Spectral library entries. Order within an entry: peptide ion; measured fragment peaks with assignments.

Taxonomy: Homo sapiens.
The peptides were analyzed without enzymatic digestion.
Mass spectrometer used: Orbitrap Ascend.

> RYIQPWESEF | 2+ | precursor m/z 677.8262
1189.562: 346 <b9>; 1161.565: 87 <a9>; 1060.521: 336 <b8>; 1043.501: 40 <b8-NH3>; 1042.516: 90 <b8-H2O>; 1032.535: 97; 973.490: 667 <b7>; 945.488: 145; 847.859: 33; 844.445: 307 <b6>
816.451: 239 <a6>; 794.336: 182 <y6>; 692.711: 28; 629.257: 99 <internal PWESE>; 611.244: 40; 561.315: 999 <b4>; 533.320: 108 <a4>; 482.204: 55; 471.288: 40; 463.995: 27
433.256: 70 <b3>; 422.727: 37 <b6^2>; 413.182: 115 <internal PWE>; 374.522: 22; 328.114: 26; 295.129: 27 <y2>; 284.140: 156 <internal PW>; 277.119: 172 <y2-H2O>; 263.141: 22; 256.145: 62 <internal PW-CO>
235.145: 31; 231.113: 31; 217.082: 131 <internal ES>; 199.584: 18; 199.071: 66 <internal ES-H2O>; 189.087: 88 <internal ES-CO>; 184.074: 25; 172.027: 19; 171.076: 25; 166.086: 129 <y1>
154.987: 18; 136.076: 65 <immonium Y>; 135.028: 33; 133.295: 21; 133.086: 26; 130.065: 35; 125.863: 19; 120.081: 122 <immonium F>
Confidence in the match: almost certain, 99%